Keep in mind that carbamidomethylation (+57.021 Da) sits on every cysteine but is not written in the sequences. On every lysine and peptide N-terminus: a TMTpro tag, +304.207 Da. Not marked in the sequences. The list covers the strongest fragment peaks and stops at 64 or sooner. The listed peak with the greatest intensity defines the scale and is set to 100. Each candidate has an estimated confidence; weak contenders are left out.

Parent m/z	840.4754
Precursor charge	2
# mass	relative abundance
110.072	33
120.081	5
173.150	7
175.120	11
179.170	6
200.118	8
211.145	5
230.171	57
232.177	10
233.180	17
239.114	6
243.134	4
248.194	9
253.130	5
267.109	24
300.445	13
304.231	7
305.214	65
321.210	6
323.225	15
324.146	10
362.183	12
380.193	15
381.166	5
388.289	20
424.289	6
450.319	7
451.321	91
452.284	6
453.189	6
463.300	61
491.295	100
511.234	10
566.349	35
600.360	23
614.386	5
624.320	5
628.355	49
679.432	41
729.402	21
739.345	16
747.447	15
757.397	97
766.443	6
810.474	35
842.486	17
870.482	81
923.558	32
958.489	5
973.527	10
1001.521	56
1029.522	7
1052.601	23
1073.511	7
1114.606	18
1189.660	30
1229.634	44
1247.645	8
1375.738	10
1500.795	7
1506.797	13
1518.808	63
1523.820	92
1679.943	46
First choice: WHELMLDK
Estimated probability: 99%
PTMs: only the fixed ones | Chemical formula: C65[13C]14H124N14[15N]4O19S | Monoisotopic mass: 1678.9362 Da | Matched intensity: 68% | Bonds covered: 7 of 7 | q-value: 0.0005 | Protein: Acid ceramidase (ASAH1, Q13510) | Measured neutral mass: 1678.936 Da
Interpreted peaks: 110.072 Imm-H | 239.114 int(HE-CO) | 243.134 int(EL) | 267.109 int(HE) | 305.214 whole tag | 362.183 int(HEL-H2O) | 380.193 int(HEL) | 451.321 y1 | 463.300 a1 | 491.295 b1 | 511.234 int(HELM) | 566.349 y2 | 600.360 a2 | 628.355 b2 | 679.432 y3 | 729.402 a3 | 757.397 b3 | 810.474 y4 | 842.486 a4 | 870.482 b4 | 923.558 y5 | 973.527 a5 | 1001.521 b5 | 1052.601 y6 | 1114.606 b6 | 1189.660 y7 | 1229.634 b7 | 1679.943 p

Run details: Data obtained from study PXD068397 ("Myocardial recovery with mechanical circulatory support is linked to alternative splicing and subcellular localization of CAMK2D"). Taxonomy: Homo sapiens. The peptides come from proteins digested with trypsin. MS/MS acquired on Q Exactive HF-X. Peaks come from MaxQuant's processed lists, in which most multiply charged fragments are given as 1+.